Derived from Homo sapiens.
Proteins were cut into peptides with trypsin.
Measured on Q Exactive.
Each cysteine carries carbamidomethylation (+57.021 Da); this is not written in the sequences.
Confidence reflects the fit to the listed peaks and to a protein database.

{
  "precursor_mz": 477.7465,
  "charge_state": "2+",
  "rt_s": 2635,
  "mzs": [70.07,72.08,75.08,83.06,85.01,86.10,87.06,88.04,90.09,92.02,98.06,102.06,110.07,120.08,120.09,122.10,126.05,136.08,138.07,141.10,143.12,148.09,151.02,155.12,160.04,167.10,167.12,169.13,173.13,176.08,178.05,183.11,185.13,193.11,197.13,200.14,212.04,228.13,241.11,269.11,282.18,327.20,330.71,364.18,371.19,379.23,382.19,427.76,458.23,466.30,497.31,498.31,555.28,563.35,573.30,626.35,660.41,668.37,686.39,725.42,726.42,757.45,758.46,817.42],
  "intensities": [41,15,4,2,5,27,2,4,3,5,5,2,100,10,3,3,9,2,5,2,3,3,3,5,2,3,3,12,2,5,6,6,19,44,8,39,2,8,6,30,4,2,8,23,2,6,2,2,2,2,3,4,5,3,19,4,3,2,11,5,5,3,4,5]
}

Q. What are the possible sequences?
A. HMLPSGFR[Label:13C(6)15N(4)]
Chance of being right: 95%

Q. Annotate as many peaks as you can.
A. immonium P at 70.07; immonium L/I at 86.10; immonium H at 110.07; immonium F at 120.08; y1-18 at 167.12; y1 at 185.13; a2 at 241.11; b2 at 269.11; b3-18 at 364.18; b3 at 382.19; y5 at 573.30; y6 at 686.39; y7 at 817.42